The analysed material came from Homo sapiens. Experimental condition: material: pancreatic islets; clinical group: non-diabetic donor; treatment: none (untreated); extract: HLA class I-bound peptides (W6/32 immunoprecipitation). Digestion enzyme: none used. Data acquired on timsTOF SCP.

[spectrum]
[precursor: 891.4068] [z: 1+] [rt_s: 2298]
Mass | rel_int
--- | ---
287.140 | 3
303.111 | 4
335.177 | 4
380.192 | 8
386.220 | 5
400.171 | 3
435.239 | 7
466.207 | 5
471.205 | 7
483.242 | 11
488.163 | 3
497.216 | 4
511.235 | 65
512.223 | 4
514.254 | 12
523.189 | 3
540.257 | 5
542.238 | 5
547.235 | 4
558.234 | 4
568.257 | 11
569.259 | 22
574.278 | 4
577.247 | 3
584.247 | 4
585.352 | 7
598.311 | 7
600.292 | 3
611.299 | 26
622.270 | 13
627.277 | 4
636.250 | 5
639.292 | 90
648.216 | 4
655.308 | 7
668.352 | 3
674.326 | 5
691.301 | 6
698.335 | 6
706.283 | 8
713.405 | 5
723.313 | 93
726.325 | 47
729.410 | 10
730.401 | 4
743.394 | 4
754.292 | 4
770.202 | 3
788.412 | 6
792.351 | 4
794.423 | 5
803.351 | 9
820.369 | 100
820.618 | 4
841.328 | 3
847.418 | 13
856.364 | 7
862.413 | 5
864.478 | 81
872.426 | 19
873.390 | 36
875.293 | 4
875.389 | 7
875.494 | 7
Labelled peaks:
- y5, 512.223
- y7, 723.313
- y8, 820.369
- b4, 380.192
- b5, 511.235
- b6, 568.257
- b7, 639.292
- b8, 726.325
- y7-NH3, 706.283
- y8-NH3, 803.351
- b7-NH3, 622.270
- a5, 483.242
- a6, 540.257
- a7, 611.299
- a8, 698.335
- p-H2O, 873.390
- int NMG, 303.111
- int PNMG, 400.171
- int PNMGA, 471.205
- int PPNMG, 497.216
- int PNMGAS, 558.234
Candidate peptides:
#1 APPNMGASF [confident, 99%]
PTMs: none
Molecular formula: C39H58N10O12S
Precursor error: +4.4 ppm
Intensity explained: 63%
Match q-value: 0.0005
Source protein: RNA-binding protein 12 (RBM12, Q9NTZ6)
Residues: 158-166
Protein's organism: Homo sapiens